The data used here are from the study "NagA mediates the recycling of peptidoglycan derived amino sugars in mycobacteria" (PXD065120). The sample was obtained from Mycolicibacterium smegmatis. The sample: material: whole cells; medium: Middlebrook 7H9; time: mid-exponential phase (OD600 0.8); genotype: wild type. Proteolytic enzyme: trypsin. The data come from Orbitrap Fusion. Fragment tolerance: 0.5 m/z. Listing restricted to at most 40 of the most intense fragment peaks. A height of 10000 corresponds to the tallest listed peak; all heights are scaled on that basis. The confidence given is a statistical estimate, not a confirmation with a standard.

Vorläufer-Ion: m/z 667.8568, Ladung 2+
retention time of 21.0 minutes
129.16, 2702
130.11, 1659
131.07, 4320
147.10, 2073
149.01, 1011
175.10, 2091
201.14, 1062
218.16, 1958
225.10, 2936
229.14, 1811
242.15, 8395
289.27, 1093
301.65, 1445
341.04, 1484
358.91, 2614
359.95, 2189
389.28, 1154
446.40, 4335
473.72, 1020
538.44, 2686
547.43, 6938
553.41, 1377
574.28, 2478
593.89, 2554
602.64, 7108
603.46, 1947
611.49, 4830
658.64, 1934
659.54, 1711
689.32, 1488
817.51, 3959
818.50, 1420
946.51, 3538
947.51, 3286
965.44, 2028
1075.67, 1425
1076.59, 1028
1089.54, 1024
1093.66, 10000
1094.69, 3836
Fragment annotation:
* 129.16 = y1-H2O
* 147.10 = y1
* 201.14 = y2-NH3
* 218.16 = y2
* 225.10 = b2-NH3
* 242.15 = b2
* 289.27 = y3
* 389.28 = b3
* 473.72 = y8++
* 538.44 = y9-H2O++
* 547.43 = y9++
* 574.28 = y5
* 611.49 = y10++
* 689.32 = y6
* 817.51 = y7
* 818.50 = y7 isotope
* 946.51 = y8
* 1089.54 = a9
* 1093.66 = y9
* 1094.69 = y9 isotope
Likeliest peptide: IQFEKDREAAK
How sure: almost certain
Runners-up: -
Mods: none
Elemental formula: C58H95N17O19
Backbone bonds with an ion: 9 of 10
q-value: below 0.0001
Observed mass: 1333.699 Da
Order not shown by the fragments: R7-E8